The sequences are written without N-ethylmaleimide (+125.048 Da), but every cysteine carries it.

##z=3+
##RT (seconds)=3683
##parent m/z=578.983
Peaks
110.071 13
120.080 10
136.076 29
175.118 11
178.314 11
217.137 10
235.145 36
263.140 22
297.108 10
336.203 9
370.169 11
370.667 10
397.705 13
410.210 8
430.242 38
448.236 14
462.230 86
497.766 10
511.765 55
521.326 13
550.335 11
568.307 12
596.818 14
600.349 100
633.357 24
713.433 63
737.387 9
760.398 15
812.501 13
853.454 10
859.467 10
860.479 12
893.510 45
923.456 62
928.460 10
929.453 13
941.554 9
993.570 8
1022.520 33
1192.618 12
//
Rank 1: RHGVTWGEVLGLPSAR
ID confidence: secure
Competing matches: nothing close
Formula: C77H123N25O21; Calculated monoisotopic mass: 1733.9325 Da; Bond coverage: 8 of 15; Observed mass: 1733.927 Da; Order not shown by the fragments: R1-W6, P13-A15
Identified fragments: 110.071 = imm H, 175.118 = y1, 397.705 = b7^2+, 430.242 = y4, 462.230 = b8^2+, 511.765 = b9^2+, 568.307 = b10^2+, 596.818 = b11^2+, 600.349 = y6, 713.433 = y7, 737.387 = b6, 812.501 = y8, 923.456 = b8, 941.554 = y9, 1022.520 = b9, 1192.618 = b11

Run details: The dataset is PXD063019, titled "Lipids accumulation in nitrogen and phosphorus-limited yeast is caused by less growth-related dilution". Organisms in this study: Yarrowia lipolytica and Rhodotorula toruloides. Conditions of this sample: strain: IFO0880; material: cells; method: label-free data-dependent acquisition, Orbitrap Fusion Lumos. Proteins were digested with trypsin. Dissociation method: HCD.